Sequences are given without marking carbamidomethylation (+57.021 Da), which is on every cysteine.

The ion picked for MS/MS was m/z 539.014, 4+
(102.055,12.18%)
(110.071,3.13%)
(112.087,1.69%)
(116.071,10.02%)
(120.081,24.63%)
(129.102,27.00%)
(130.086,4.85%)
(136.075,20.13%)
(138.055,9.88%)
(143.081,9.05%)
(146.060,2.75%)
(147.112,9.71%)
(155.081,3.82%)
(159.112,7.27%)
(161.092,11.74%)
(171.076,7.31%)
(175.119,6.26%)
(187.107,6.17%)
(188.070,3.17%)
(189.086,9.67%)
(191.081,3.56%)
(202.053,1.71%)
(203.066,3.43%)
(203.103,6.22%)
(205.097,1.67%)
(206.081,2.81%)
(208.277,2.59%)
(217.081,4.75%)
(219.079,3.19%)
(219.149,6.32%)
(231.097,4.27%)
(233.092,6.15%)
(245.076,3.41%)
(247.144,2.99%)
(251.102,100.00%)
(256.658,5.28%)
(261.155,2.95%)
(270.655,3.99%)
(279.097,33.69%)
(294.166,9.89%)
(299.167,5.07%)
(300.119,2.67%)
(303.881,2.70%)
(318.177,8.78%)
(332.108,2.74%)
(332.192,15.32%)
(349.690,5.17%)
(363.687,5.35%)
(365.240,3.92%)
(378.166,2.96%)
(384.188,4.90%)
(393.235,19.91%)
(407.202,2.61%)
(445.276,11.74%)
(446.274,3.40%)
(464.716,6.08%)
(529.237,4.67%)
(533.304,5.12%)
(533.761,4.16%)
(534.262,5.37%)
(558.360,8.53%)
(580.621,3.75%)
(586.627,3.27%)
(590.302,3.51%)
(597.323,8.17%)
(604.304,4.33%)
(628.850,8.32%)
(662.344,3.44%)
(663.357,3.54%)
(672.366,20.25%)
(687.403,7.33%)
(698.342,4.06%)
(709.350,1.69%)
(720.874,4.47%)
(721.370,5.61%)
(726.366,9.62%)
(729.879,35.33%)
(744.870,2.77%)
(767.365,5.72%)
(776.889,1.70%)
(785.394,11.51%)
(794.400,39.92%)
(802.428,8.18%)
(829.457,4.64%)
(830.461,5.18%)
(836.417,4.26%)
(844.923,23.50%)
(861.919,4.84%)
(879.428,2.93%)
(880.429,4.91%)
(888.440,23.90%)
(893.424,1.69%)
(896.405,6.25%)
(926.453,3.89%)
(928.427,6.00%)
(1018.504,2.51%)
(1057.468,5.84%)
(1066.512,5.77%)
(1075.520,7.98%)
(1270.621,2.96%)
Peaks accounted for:
147.112  y1
261.155  y2
318.177  y3
446.274  y4
533.304  y5
662.344  y6
628.850  y11++
672.366  y12++
729.879  y13++
794.400  y14++
844.923  y15++
888.440  y16++
279.097  b2
378.166  b3
129.102  y1-H2O
130.086  y1-NH3
663.357  y12-H2O++
720.874  y13-H2O++
721.370  y13-NH3++
785.394  y14-H2O++
836.417  y15-NH3++
879.428  y16-H2O++
251.102  a2
159.112  int(VS-CO)
161.092  int(ST-CO)
171.076  int(ST-H2O)
187.107  int(VS)
189.086  int(ST)
203.066  int(DS)
203.103  int(TE-CO)
217.081  int(ES)
231.097  int(TE)
245.076  int(ED)
300.119  int(DSP)
332.108  int(EDS)
102.055  imm(E)
112.087  imm(R-NH3)
136.075  imm(Y)
Peptide call: DYVSTEDSPRLEVESKGNK
Probability: 99%
Modified residues: none | Molecular formula: C90H145N25O36 | Calculated monoisotopic mass: 2152.0284 Da | Bonds covered: 13 of 18 | Organism: Homo sapiens | Order not fixed by the main ion series: D1-Y2, P9-V13
Apparently also in the isolation window: AM[Oxidation]DTLGIEYGDKER/3 at m/z 538.59, with y1 175.119, b2 219.079, y5 604.304, y6 767.365, y7 896.405, y9 1066.512

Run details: Taxonomy: Homo sapiens. Recorded for this sample: material: right atrium biopsy; clinical group: mitral valve regurgitation; fraction: 4. Digestion: trypsin. Mass spectrometer Q Exactive, fragmentation HCD.